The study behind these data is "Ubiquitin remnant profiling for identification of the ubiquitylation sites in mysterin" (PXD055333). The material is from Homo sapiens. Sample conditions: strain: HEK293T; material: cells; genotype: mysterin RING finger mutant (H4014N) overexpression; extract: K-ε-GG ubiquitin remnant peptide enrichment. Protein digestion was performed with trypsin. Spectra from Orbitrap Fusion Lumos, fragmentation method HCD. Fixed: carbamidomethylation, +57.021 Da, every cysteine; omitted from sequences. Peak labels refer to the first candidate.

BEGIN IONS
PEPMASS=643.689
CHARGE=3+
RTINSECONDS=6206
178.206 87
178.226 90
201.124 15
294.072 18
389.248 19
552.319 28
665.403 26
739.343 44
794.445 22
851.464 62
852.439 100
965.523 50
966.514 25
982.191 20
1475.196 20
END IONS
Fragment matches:
389.248	y2 +K(+114.04)K
552.319	y3 +Y
665.403	y4 +L
794.445	y5 +E
851.464	y6 +G
739.343	b6
852.439	b7 +L
965.523	b8 +L
201.124	a2
First choice: DLEHLMLLIGELYK(+114.04)K
Certainty: 0.95
Chemical formula: C88H145N21O25S
Calculated monoisotopic mass: 1928.0441 Da
Share of listed intensity explained: 59%
Bond coverage: 8 of 14
Source protein: Nuclear pore complex protein Nup205 (NUP205, Q92621)
Location: 438-452
Taxon: Homo sapiens
Neutral mass: 1928.045 Da
Order not fixed by the main ion series: D1-M6, K14-K15